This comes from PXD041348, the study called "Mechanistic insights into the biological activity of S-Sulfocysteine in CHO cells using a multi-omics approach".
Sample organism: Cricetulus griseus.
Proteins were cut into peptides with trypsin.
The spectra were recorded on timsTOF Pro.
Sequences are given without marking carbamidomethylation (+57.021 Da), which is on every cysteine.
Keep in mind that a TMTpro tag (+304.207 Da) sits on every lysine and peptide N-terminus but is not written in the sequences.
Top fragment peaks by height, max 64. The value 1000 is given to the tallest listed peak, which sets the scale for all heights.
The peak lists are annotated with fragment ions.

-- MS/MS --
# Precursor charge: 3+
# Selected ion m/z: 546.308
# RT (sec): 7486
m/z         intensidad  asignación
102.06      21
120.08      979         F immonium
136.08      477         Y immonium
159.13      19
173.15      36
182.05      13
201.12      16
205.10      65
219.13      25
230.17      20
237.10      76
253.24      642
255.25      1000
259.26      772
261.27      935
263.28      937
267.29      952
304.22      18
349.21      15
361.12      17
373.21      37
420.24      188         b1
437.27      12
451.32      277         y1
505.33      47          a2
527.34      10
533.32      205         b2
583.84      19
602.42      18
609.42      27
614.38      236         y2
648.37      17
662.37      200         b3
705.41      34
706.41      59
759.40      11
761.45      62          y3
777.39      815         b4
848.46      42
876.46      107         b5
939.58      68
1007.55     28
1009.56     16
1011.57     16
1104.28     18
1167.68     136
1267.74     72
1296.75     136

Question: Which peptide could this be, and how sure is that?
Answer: DIEDVFYK (0.99)

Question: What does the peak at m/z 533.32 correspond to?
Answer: The identity of the m/z 533.32 peak is b2: the first 2 residues (DI), charge 1+.

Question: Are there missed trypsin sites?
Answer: The peptide contains none.